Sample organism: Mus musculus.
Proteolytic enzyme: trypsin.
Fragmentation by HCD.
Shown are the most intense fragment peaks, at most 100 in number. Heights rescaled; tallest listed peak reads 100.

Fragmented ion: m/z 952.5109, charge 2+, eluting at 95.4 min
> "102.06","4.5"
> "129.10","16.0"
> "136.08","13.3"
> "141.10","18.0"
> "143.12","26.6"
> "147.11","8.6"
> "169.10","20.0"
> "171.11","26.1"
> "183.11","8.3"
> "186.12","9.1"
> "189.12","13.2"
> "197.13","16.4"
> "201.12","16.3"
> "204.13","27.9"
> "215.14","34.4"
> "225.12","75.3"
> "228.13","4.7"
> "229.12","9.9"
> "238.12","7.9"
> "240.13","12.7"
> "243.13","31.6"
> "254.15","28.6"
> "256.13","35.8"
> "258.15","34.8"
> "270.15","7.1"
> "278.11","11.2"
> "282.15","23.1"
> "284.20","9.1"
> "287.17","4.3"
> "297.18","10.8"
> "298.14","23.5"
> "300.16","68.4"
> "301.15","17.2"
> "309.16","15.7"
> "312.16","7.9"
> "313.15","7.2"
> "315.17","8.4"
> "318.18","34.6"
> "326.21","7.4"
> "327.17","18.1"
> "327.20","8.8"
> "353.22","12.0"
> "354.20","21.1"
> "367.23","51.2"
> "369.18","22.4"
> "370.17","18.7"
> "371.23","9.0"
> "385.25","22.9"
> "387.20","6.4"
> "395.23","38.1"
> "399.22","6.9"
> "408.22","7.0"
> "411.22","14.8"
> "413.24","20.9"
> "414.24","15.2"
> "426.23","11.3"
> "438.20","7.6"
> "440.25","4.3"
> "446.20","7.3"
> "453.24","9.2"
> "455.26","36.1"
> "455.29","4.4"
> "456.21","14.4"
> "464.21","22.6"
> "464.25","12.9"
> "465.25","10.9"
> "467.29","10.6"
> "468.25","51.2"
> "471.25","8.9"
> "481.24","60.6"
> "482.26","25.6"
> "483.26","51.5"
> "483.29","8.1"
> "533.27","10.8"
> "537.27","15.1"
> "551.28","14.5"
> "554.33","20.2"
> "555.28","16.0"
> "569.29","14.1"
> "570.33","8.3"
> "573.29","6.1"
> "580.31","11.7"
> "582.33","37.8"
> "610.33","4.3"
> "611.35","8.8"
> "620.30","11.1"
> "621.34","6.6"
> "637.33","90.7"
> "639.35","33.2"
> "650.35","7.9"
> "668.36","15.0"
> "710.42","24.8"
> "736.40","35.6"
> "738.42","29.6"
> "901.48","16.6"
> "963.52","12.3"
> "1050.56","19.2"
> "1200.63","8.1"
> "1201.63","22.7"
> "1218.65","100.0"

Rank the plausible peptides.
1) ELGLSSVPASGGLVGVYNGK (99%)

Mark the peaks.
y13+: 1218.65
y6+: 637.33
b2-H2O+: 225.12
b3+: 300.16
y4+: 481.24
int. PASGGL: 483.26
b4-H2O+: 395.23
int. PAS: 256.13
y7+: 736.40
int. GLS: 258.15
y3+: 318.18
a2+: 215.14
b2+: 243.13
y2+: 204.13
int. LG-CO: 143.12
int. LG: 171.11
b3-H2O+: 282.15
a4+: 385.25
y13-NH3+: 1201.63
y4-NH3+: 464.21
b4+: 413.24
int. PA: 169.10
y11+: 1050.56
int. PASGG: 370.17
int. PA-CO: 141.10
y3-NH3+: 301.15
int. VP: 197.13
int. LS: 201.12
y1-H2O+: 129.10
b7-H2O+: 668.36
b6-H2O+: 569.29
imm. Y: 136.08
int. GLS-H2O: 240.13
y10+: 963.52
y5+: 580.31
int. YN: 278.11
y6-NH3+: 620.30
y2-H2O+: 186.12
int. LGL: 284.20
int. LGLS: 371.23
int. GGLV: 327.20
y1+: 147.11
int. SGGL: 315.17
int. LS-H2O: 183.11
y13-H2O+: 1200.63
y14-H2O++: 650.35
int. PAS-H2O: 238.12
int. PASG: 313.15
int. GGL: 228.13
a1+: 102.06

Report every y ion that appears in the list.
y1, y2, y3, y4, y5, y6, y7, y10, y11 and y13.

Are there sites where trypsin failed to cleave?
No.

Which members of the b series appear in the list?
b2, b3 and b4.

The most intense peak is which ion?
m/z 1218.65 is labelled y13+, which refers to the last 13 residues (PASGGLVGVYNGK), charge 1+.